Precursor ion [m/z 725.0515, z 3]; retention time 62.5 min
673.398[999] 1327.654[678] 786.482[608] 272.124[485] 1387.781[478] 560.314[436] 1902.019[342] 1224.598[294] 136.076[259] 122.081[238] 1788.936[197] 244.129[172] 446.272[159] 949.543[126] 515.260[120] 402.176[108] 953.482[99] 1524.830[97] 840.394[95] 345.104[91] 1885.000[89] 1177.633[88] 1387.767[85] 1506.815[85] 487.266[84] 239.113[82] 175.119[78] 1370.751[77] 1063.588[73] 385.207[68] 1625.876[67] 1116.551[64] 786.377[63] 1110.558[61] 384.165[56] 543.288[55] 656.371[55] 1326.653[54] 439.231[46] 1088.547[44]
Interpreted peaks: y1 +R 175.12, y4 +GIT 446.27, y5 +N 560.31, y6 +L 673.40, y7 +I 786.48, y8 +Y 949.54, y9 +N 1063.59, y10 +N 1177.63, y12 +PI 1387.77, y13 +H 1524.83, y14 +T 1625.88, y15 +Y 1788.94, y16 +I 1902.02, b3 +DGV 272.12, b4 +I 385.21, b7 +YTH 786.38, b10 +PIN 1110.56, b11 +N 1224.60, y5-NH3 543.29, y6-NH3 656.37, y12-NH3 1370.75, y13-H2O 1506.82, y16-NH3 1885.00, a3 244.13, internal TH 239.11, internal YTH-H2O 384.17, internal YTH 402.18, internal PINN 439.23, internal IYTH 515.26, imm(Y) 136.08
Putative IDs:
  DGVIYTHPINNYILNGITR	0.99
Calculated monoisotopic mass: 2172.1328 Da
Intensity explained: 74%
Backbone bonds with an ion: 13 of 18
Organism: Staphylococcus aureus
Precursor neutral mass: 2172.133 Da
Order taken from the database: D1-V3, P8-I9, G16-T18

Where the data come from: The sample analysed here came from Staphylococcus aureus. Recorded for this sample: extract: insoluble protein fraction, trypsin digest. For digestion, trypsin was used. Spectrometer: Q Exactive.